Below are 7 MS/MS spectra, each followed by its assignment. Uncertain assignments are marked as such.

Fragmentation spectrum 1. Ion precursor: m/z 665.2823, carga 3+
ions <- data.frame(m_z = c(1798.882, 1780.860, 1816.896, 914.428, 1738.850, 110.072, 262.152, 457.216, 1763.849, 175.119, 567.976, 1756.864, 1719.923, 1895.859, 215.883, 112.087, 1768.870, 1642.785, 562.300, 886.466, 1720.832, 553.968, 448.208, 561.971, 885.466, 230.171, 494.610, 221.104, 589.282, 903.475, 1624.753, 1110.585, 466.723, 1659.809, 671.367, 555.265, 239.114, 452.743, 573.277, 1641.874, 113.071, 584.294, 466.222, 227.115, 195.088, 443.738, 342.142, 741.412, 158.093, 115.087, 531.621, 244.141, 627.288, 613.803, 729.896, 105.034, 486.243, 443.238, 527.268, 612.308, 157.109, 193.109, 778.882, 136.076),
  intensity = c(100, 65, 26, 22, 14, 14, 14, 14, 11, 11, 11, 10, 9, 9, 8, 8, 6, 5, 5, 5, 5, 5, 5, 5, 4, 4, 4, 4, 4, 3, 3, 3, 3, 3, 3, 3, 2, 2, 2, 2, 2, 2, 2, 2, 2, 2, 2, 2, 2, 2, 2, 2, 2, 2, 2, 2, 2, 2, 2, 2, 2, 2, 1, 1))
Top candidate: (+229.16)-S(+79.97)RESVDS(+79.97)RDSSHSR
Reliability: 0.50
Lower-ranked matches: (+229.16)-SRES(+79.97)VDS(+79.97)RDSSHSR, 0.30; (+229.16)-S(+79.97)RESVDSRDS(+79.97)SHSR, 0.05
The peaks do not settle the modification site.
Protein's organism: Homo sapiens
Identified fragments for the leading candidate:
110.07	imm(H)
262.15	y2
457.22	y8-H3PO4^2+
175.12	y1
112.09	imm(R-NH3)
885.47	b6-H3PO4
230.17	cleaved tag
671.37	b4-H3PO4
555.27	y5-H2O
573.28	y5
158.09	y1-NH3
244.14	y2-H2O
486.24	y4
443.24	b6-H3PO4^2+
157.11	y1-H2O

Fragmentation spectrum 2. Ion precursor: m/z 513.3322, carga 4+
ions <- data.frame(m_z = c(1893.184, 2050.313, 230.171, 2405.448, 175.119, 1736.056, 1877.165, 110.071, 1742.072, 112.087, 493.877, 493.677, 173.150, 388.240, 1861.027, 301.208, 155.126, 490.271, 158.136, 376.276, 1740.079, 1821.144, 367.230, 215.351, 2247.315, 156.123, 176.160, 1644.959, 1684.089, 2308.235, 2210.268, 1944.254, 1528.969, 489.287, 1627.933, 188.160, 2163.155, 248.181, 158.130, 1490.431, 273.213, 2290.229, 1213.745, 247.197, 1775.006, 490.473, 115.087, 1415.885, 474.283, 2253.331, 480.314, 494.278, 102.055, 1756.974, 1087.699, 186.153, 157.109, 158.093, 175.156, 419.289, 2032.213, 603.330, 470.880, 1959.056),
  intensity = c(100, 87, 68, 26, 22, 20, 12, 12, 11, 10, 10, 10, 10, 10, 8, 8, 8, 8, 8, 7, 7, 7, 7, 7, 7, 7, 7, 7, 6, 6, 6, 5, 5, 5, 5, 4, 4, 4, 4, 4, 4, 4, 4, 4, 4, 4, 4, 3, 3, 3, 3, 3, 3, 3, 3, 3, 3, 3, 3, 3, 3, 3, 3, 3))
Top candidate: (+229.16)-HIK(+229.16)THQNK(+229.16)K(+229.16)
Reliability: 0.90
Molecular formula: C81[13C]16H164N22[15N]4O21
Matched intensity: 30%
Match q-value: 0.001
Order not shown by the fragments: T4-K8
Identified fragments:
2050.31	prec
230.17	cleaved tag
110.07	imm(H)
376.28	y1
367.23	b1
1684.09	y8
1213.75	y6
480.31	b2
419.29	b3^2+

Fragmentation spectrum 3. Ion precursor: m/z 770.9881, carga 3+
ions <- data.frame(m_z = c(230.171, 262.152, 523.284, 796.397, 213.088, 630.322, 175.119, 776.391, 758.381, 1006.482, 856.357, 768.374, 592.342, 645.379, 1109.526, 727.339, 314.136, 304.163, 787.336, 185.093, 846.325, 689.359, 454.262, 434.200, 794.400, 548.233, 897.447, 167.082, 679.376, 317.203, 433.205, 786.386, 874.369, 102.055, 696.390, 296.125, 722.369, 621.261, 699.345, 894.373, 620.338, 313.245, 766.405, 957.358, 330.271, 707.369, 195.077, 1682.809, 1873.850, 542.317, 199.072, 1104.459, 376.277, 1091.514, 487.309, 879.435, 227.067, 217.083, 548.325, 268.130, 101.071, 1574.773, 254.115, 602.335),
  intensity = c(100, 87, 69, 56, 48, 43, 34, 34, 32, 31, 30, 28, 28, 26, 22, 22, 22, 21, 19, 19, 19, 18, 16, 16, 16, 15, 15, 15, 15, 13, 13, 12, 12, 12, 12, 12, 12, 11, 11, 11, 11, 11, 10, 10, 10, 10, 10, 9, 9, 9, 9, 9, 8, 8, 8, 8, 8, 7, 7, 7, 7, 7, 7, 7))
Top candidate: (+229.16)-SHS(+79.97)PSSPDPDTPS(+79.97)PVGDSR
Reliability: 0.99
Molecular formula: C86[13C]4H142N25[15N]O41P2
Matched intensity: 59%
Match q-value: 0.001
Protein's organism: Homo sapiens
Order not shown by the fragments: P4-D8, P9-T11, P12-S13, P14-V15, G16-D17
Identified fragments:
230.17	cleaved tag
262.15	y2
523.28	b3-H3PO4
796.40	y8-H3PO4
213.09	internal PD
630.32	y6
175.12	y1
1006.48	b8-H3PO4
1109.53	y11-H3PO4
314.14	internal PDT
787.34	b5-H2O
185.09	internal PS
454.26	b2
434.20	y4
794.40	b6-H3PO4
897.45	y9-H3PO4
167.08	internal PS-H2O
317.20	b1
874.37	b6-H2O
296.13	internal PDT-H2O
621.26	b3
699.35	y7-H3PO4
894.37	y8
620.34	b4-H3PO4
707.37	b5-H3PO4
199.07	internal DT-H2O
1104.46	b8
217.08	internal DT

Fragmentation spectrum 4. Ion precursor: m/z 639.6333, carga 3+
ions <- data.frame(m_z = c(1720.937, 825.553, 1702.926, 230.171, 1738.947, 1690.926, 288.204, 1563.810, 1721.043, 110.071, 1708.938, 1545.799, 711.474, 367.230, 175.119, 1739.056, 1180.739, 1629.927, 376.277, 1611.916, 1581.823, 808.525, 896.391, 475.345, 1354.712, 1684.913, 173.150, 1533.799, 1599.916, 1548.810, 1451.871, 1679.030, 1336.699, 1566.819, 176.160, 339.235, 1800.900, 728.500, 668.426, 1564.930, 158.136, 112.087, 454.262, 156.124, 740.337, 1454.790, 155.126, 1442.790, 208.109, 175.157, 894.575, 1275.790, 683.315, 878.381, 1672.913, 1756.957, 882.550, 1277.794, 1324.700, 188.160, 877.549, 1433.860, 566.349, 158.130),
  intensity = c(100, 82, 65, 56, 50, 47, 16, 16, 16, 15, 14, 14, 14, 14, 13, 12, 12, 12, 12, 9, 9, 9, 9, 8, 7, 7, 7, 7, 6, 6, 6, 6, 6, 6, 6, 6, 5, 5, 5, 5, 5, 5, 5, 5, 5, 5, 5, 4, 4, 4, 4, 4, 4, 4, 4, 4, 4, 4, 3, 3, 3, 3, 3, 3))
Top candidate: (+229.16)-HSC(+57.02)S(+79.97)GSS(+79.97)PPRVK(+229.16)
Reliability: 0.50
Lower-ranked matches: (+229.16)-HSC(+57.02)SGS(+79.97)S(+79.97)PPRVK(+229.16), 0.40
The peaks do not settle the modification site.
Protein's organism: Homo sapiens
Identified fragments for the leading candidate:
825.55	y5
230.17	cleaved tag
110.07	imm(H)
711.47	y4-NH3
367.23	b1
376.28	y1
808.53	y5-NH3
475.35	y2
339.24	a1
728.50	y4
112.09	imm(R-NH3)
454.26	b2
740.34	b5-H3PO4
894.58	y6-H3PO4
683.32	b4-H3PO4

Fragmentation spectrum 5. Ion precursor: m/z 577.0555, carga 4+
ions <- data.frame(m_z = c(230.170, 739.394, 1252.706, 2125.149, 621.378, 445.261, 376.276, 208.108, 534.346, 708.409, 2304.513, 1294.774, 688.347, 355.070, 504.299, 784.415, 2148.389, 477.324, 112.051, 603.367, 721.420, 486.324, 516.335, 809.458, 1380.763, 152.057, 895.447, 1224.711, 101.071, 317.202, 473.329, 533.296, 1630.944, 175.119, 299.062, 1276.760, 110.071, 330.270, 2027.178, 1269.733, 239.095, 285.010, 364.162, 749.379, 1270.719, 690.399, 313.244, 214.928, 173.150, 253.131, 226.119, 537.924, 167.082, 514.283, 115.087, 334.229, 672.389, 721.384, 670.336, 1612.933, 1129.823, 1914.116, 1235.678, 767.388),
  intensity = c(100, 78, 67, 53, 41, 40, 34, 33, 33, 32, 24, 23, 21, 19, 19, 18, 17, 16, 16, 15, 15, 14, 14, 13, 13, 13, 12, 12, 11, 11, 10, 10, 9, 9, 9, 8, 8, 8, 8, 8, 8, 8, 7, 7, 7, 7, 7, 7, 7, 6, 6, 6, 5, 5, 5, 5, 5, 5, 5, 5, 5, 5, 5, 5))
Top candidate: (+229.16)-SQSSS(+79.97)PQK(+229.16)QTSSGTK(+229.16)
Reliability: 0.65
Lower-ranked matches: (+229.16)-SQS(+79.97)SSPQK(+229.16)QTSSGTK(+229.16), 0.15; (+229.16)-SQSS(+79.97)SPQK(+229.16)QTSSGTK(+229.16), 0.15
The peaks do not settle the modification site.
Protein's organism: Homo sapiens
Identified fragments for the leading candidate:
230.17	cleaved tag
621.38	y4
445.26	b2
376.28	y1
534.35	y3
708.41	y5
1294.77	y8
688.35	b5-H3PO4
504.30	a3
477.32	y2
603.37	y4-H2O
516.34	y3-H2O
809.46	y6
101.07	imm(Q)
317.20	b1
1276.76	y8-H2O
1270.72	b8-H3PO4
690.40	y5-H2O
514.28	b3-H2O

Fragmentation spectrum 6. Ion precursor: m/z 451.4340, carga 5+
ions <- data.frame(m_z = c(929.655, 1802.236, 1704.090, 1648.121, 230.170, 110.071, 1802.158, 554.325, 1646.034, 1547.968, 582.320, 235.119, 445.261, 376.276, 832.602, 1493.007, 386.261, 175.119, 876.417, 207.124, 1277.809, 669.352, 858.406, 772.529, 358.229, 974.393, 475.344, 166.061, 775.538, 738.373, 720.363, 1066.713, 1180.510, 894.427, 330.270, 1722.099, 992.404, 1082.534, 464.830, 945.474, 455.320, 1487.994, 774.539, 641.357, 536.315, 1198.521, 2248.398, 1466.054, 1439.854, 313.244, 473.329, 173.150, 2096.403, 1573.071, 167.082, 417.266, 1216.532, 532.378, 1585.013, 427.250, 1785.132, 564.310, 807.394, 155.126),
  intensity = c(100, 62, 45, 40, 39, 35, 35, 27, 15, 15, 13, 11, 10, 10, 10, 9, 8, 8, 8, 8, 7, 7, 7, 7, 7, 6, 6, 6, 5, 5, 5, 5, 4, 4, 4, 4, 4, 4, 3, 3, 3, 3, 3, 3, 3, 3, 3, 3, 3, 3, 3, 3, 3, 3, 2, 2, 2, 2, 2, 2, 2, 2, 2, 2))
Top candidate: (+229.16)-QSHSS(+79.97)SS(+79.97)PHPK(+229.16)VK(+229.16)
Reliability: 0.55
Lower-ranked matches: (+229.16)-QSHSSS(+79.97)S(+79.97)PHPK(+229.16)VK(+229.16), 0.25; (+229.16)-QSHSS(+79.97)S(+79.97)SPHPK(+229.16)VK(+229.16), 0.15
The peaks do not settle the modification site.
Protein's organism: Homo sapiens
Identified fragments for the leading candidate:
929.66	y4
230.17	cleaved tag
110.07	imm(H)
554.33	a3
582.32	b3
445.26	b2
376.28	y1
832.60	y3
669.35	b4
358.23	b1
475.34	y2
738.37	b5-H3PO4
1066.71	y5
992.40	b7-H3PO4
641.36	a4
417.27	a2
427.25	b2-H2O
564.31	b3-H2O

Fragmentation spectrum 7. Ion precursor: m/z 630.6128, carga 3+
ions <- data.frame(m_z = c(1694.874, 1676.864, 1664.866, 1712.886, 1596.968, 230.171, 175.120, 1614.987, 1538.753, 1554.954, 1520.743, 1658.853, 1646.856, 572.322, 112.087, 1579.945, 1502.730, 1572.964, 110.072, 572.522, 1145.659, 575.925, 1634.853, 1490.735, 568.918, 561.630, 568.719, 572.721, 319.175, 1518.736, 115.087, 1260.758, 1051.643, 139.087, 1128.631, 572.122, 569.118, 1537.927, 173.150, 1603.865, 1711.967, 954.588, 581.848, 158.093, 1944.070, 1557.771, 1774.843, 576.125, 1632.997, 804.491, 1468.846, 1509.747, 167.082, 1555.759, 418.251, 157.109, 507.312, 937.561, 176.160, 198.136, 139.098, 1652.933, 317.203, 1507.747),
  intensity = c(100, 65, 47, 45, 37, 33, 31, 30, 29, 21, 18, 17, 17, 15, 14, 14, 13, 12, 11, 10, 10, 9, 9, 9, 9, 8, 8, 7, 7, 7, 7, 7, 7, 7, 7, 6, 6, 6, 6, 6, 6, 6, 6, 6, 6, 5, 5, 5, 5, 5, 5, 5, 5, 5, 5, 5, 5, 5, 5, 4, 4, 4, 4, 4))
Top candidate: (+229.16)-STS(+79.97)S(+79.97)C(+57.02)SSK(+229.16)QGSR
Reliability: 0.20
Lower-ranked matches: (+229.16)-STSSC(+57.02)S(+79.97)S(+79.97)K(+229.16)QGSR, 0.15; (+229.16)-STS(+79.97)SC(+57.02)S(+79.97)SK(+229.16)QGSR, 0.15; (+229.16)-STS(+79.97)SC(+57.02)SS(+79.97)K(+229.16)QGSR, 0.15
The peaks do not settle the modification site.
Identified fragments for the leading candidate:
230.17	cleaved tag
175.12	y1
112.09	imm(R-NH3)
319.18	y3
158.09	y1-NH3
804.49	y5
418.25	b2
157.11	y1-H2O
317.20	b1

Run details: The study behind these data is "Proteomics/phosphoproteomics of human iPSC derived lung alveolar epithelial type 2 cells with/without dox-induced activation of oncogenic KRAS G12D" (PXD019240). Taxon: Homo sapiens. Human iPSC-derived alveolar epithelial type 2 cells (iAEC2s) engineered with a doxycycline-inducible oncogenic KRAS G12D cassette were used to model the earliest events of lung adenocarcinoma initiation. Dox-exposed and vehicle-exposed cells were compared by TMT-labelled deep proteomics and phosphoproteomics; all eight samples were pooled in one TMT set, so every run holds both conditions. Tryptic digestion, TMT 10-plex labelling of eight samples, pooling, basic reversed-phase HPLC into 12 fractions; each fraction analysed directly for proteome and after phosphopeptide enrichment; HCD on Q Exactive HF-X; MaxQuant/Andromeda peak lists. Digestion protease: trypsin. Recorded on Q Exactive HF-X. The software merged each recognised isotope cluster into one peak at charge 1.